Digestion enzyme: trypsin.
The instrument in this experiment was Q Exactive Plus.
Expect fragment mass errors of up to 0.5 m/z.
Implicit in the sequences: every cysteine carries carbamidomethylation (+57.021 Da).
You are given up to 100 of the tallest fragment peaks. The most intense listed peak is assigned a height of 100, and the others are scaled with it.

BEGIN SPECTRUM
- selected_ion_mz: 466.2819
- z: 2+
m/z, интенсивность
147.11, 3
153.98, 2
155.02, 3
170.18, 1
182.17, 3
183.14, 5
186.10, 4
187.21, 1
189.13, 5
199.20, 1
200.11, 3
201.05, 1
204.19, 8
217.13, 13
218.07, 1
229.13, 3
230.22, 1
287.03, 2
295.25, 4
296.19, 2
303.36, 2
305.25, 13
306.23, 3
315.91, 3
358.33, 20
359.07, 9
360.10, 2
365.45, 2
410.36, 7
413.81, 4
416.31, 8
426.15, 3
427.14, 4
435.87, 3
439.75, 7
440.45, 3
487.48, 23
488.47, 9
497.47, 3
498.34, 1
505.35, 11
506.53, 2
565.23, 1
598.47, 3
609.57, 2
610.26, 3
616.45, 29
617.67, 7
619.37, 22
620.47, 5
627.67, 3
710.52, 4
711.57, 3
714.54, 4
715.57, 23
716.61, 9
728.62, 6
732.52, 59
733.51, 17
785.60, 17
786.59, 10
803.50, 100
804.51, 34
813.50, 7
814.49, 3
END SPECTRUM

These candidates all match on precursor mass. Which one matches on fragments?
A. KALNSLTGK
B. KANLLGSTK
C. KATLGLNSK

A fits best. b and y ions matched to peaks: 12 for A, 7 for B and 7 for C.

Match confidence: 99%
Explained peaks: 147.11 is y(1), 182.17 is b(2)-H2O, 183.14 is b(2)-NH3, 200.11 is b(2), 204.19 is y(2), 295.25 is b(3)-H2O, 305.25 is y(3), 410.36 is b(4)-NH3, 505.35 is y(5), 506.53 is y(5)+i, 619.37 is y(6), 620.47 is y(6)+i, 710.52 is b(7)-H2O, 714.54 is y(7)-H2O, 728.62 is b(7), 732.52 is y(7), 733.51 is y(7)+i, 785.60 is b(8), 786.59 is b(8)+i, 803.50 is y(8), 804.51 is y(8)+i